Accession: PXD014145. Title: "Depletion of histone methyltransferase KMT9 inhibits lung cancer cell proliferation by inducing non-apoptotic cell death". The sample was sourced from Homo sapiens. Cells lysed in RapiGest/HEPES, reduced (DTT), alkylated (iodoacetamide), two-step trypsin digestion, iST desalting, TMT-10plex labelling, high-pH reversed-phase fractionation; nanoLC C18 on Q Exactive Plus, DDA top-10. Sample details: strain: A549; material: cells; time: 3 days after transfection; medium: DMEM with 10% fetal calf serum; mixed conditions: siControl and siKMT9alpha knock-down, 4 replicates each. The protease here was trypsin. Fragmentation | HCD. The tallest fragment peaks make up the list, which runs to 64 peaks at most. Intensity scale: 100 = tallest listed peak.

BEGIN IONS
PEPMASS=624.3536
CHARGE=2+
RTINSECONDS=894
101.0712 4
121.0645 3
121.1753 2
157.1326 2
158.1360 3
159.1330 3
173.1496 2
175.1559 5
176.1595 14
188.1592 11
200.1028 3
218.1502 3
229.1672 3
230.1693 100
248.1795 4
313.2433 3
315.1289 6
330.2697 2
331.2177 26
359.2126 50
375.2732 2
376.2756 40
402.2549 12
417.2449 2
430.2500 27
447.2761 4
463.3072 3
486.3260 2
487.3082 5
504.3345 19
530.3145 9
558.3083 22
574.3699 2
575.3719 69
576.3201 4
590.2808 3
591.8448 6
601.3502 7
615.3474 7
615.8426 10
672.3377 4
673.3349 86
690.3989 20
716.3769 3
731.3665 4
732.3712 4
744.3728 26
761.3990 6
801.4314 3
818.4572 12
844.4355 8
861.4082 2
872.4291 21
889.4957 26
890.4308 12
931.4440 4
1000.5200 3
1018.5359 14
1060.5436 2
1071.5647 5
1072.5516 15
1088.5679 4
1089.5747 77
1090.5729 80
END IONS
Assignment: (+229.16)-EAQDAQK(+229.16) (confident)
Calculated monoisotopic mass: 1246.6923 Da
Mass error: +0.3 ppm
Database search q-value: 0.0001
Protein match: Programmed cell death protein 2-like (PDCD2L, Q9BRP1)
Species: Homo sapiens
Observed mass: 1246.693 Da
Residues the ladder does not order: none
Assigned peaks: 376.2756 y1 | 504.3345 y2 | 575.3719 y3 | 690.3989 y4 | 818.4572 y5 | 889.4957 y6 | 359.2126 b1 | 430.2500 b2 | 558.3083 b3 | 673.3349 b4 | 744.3728 b5 | 872.4291 b6 | 486.3260 y2-H2O | 487.3082 y2-NH3 | 801.4314 y5-NH3 | 331.2177 a1 | 402.2549 a2 | 530.3145 a3 | 716.3769 a5 | 844.4355 a6 | 615.3474 parent-H2O++ | 615.8426 parent-NH3++ | 200.1028 int. AQ | 315.1289 int. AQD | 101.0712 Q immonium | 230.1693 cleaved tag